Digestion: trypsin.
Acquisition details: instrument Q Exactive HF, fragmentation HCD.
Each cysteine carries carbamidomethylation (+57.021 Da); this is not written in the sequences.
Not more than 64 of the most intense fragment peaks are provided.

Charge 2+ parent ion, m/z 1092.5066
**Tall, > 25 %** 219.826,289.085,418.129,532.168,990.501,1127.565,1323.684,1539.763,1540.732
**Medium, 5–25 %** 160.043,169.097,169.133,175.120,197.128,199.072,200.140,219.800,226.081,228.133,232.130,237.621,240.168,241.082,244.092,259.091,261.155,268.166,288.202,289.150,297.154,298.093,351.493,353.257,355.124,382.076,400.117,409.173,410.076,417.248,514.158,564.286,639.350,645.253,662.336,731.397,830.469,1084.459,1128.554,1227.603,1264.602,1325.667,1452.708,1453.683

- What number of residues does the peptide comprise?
  Number of residues: 18.

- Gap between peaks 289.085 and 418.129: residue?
  A gap of 129.044 fits glutamate (E), residue mass 129.043.

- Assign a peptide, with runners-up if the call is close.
  [+27.9949]-MEENLSEPVHCVSLNEIR 90%

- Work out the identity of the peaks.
  b1	160.043
int PV-CO	169.133
y1	175.120
int PV	197.128
int NL-CO	200.140
int EN-H2O	226.081
int NL	228.133
int EE-H2O	241.082
int EN	244.092
int EE	259.091
y2	288.202
b2	289.085
b3-H2O	400.117
y3	417.248
b3	418.129
b4-H2O	514.158
b4	532.168
y9^2	564.286
b5	645.253
y11^2	662.336
y6	731.397
y7	830.469
y8	990.501
y9	1127.565
y11	1323.684
y12	1452.708
y13	1539.763

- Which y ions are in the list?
  y1, y2, y3, y6, y7, y8, y9, y11, y12 and y13.

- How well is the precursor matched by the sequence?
  Referenced to the computed m/z of 1092.5066, the error is 0.0 ppm.

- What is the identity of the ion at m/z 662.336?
  It is y11^2 at m/z 662.336: the last 11 residues (PVHCVSLNEIR), charge 2+.